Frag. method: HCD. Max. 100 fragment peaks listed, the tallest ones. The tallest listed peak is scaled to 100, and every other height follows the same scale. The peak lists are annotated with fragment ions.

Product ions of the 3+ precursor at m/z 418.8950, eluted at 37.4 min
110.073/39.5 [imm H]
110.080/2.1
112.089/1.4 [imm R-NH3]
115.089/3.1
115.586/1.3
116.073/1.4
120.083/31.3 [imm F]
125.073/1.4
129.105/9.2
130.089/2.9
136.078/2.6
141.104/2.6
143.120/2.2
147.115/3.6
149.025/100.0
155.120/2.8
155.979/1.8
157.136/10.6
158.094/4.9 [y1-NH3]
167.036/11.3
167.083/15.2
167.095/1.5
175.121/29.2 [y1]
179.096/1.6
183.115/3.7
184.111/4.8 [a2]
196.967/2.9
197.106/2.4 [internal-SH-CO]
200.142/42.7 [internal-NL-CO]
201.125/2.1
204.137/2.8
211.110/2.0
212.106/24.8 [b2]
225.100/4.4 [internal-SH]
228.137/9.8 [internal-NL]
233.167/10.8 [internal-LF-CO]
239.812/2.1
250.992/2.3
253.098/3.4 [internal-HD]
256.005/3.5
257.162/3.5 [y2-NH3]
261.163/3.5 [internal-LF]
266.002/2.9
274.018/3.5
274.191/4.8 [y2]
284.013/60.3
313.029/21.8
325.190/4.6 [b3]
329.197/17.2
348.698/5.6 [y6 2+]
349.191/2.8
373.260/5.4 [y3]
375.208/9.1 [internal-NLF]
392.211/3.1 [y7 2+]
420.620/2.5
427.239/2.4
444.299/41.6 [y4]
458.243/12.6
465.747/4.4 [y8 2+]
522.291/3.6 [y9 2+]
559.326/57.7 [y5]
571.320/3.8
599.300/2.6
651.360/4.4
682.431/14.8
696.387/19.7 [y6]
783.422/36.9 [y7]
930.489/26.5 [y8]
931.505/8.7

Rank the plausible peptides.
PNLFSHDAVVR
Probability correct: 99%

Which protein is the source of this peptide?
Proto-oncogene c-Rel (REL, Q04864), residues 364 to 374.

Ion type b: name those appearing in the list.
b2 and b3.